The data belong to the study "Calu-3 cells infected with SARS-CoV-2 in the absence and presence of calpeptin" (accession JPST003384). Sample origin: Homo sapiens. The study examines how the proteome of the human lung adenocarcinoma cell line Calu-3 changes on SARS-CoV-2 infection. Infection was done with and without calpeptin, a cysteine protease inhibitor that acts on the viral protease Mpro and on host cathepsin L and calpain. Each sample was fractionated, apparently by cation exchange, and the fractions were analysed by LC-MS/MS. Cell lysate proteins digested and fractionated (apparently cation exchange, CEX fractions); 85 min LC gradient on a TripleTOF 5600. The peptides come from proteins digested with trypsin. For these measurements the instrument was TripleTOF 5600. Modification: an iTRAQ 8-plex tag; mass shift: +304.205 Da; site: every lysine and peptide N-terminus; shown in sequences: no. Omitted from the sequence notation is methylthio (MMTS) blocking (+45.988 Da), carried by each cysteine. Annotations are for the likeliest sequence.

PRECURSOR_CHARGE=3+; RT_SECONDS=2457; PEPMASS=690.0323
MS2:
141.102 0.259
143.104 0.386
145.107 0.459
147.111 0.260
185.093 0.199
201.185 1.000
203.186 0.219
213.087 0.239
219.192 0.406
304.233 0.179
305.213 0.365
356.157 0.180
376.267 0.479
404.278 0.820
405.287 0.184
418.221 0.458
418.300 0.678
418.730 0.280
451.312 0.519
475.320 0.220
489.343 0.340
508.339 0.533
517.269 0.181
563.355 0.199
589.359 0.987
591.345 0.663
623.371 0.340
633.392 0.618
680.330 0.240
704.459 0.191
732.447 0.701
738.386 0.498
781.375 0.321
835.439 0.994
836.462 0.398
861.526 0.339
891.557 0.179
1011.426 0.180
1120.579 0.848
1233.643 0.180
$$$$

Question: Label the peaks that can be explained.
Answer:
* 451.312 = y1+
* 508.339 = y2+
* 623.371 = y3+
* 738.386 = y4+
* 835.439 = y5+
* 418.221 = y5++
* 418.300 = b1+
* 489.343 = b2+
* 633.392 = b4+
* 732.447 = b5+
* 1120.579 = b9+
* 1233.643 = b10+
* 781.375 = y13-H2O++
* 704.459 = a5+
* 213.087 = internal-PD
* 305.213 = whole tag

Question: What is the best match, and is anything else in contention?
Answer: LASGVEGSDIPDDGK (highly likely)